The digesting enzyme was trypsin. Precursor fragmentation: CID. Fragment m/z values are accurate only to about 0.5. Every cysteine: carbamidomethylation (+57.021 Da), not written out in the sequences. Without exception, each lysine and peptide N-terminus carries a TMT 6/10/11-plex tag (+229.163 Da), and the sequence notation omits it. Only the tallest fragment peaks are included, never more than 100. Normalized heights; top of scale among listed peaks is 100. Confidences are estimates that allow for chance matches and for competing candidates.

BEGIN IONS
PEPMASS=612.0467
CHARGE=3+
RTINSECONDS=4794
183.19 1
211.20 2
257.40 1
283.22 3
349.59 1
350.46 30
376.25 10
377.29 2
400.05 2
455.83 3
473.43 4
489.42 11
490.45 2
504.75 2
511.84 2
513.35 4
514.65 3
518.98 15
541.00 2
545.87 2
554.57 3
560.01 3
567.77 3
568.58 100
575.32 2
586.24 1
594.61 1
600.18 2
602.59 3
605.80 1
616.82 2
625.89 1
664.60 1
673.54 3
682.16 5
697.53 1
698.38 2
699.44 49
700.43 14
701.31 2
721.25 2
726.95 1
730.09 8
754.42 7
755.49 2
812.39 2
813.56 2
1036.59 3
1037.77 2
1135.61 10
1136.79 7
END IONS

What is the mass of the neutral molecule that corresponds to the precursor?
Using (m/z − 1.00728) × 3, the mass is 1833.118 Da.

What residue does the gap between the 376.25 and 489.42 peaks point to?
The distance between the peaks is 113.17, which fits the residue mass of leucine or isoleucine (L/I), 113.08.

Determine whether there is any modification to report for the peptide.
No modification to report.

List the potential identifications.
FTYLPANVPIIK
Conf.: 99%
Competing matches: none in contention

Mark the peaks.
- y_1 +K, 376.25
- y_2 +I, 489.42
- y_4 +PI, 699.44
- y_4++, 350.46
- y_8++, 541.00
- b_4, 754.42
- b_7 +PAN, 1036.59
- b_7++, 518.98
- b_8 +V, 1135.61
- b_8++, 568.58
- b_10++ +PI, 673.54
- y_2 13C, 490.45
- y_4 13C, 700.43
- b_4 13C, 755.49
- b_7 13C, 1037.77
- b_8 13C, 1136.79